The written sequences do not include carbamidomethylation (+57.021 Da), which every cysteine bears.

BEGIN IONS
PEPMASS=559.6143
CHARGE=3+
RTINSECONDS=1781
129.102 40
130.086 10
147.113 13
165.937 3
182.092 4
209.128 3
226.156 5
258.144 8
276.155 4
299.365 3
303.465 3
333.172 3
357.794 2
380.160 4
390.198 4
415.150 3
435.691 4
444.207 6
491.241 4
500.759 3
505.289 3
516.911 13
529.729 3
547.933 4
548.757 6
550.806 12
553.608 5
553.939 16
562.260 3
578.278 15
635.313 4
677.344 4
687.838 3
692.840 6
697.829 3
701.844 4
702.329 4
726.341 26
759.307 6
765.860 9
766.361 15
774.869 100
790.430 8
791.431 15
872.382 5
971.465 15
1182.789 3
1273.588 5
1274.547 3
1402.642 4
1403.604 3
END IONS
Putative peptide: KPGMSRDDLVSTNEK (firm, 99%)
Modifications: none
Calculated mass: 1675.8199 Da
Precursor mass error: +0.7 ppm
Matched intensity: 68%
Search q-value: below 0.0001
Source protein: Malate dehydrogenase (mdh, A0ABM5M028)
Peak labels:
- 129.102: y1-H2O
- 130.086: y1-NH3
- 147.113: y1
- 209.128: b2-NH3
- 226.156: b2
- 258.144: y2-H2O
- 276.155: y2
- 390.198: y3
- 435.691: b8-NH3 2+
- 444.207: b8 2+
- 491.241: y4
- 553.608: prec-H2O 3+
- 553.939: prec-NH3 3+
- 578.278: y5
- 635.313: b12-H2O 2+
- 677.344: y6
- 697.829: y12 2+
- 726.341: y13 2+
- 765.860: b14 2+
- 766.361: y14-NH3 2+
- 774.869: y14 2+
- 790.430: y7

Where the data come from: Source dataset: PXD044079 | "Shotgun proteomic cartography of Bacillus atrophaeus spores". Sample origin: Bacillus atrophaeus ATCC 9372. Experimental condition: strain: ATCC 9372; material: spores; extract: SDS-PAGE single band, trypsin digest. The proteins underwent trypsin digestion. Analysis was carried out on Q Exactive HF.